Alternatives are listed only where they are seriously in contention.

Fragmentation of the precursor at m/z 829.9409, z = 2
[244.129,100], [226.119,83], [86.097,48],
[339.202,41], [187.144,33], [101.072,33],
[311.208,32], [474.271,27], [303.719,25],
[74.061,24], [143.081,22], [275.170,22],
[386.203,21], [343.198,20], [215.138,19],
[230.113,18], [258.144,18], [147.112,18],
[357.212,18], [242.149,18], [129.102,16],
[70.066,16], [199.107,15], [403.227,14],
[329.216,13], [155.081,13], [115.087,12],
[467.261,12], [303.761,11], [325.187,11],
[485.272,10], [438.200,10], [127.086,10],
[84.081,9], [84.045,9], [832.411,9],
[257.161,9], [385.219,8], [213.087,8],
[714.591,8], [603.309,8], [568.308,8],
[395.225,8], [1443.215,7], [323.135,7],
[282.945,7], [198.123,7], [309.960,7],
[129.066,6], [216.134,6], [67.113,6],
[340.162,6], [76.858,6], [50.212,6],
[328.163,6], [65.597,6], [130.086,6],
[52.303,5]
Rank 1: AATLQTQLTQEAQQK [99%]
PTMs: none
Formula: C69H119N21O26
Bonds covered: 10 of 14
Measured neutral mass: 1657.867 Da
Peaks accounted for: {"immonium T": 74.061, "immonium E-H2O": 84.045, "immonium K-NH3": 84.081, "immonium L/I": 86.097, "immonium Q": 101.072, "a2": 115.087, "y1-H2O": 129.102, "y1-NH3": 130.086, "b2": 143.081, "y1": 147.112, "int. TL-CO": 187.144, "int. TL": 215.138, "a3": 216.134, "b3-H2O": 226.119, "int. QT": 230.113, "int. LQ": 242.149, "b3": 244.129, "y2-H2O": 257.161, "y2-NH3": 258.144, "y2": 275.170, "int. TLQ-H2O": 325.187, "int. AQQ": 328.163, "a4": 329.216, "b4-H2O": 339.202, "int. TLQ": 343.198, "b4": 357.212, "y3-H2O": 385.219, "y3-NH3": 386.203, "y3": 403.227, "b5-H2O": 467.261, "y4": 474.271, "b5": 485.272, "b6-H2O": 568.308, "y5": 603.309, "y7": 832.411}

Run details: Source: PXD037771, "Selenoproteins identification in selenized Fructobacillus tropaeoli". Sample organism: Fructobacillus tropaeoli. The peptides come from proteins digested with trypsin. MS2 spectra: HCD, acquired on Q Exactive HF.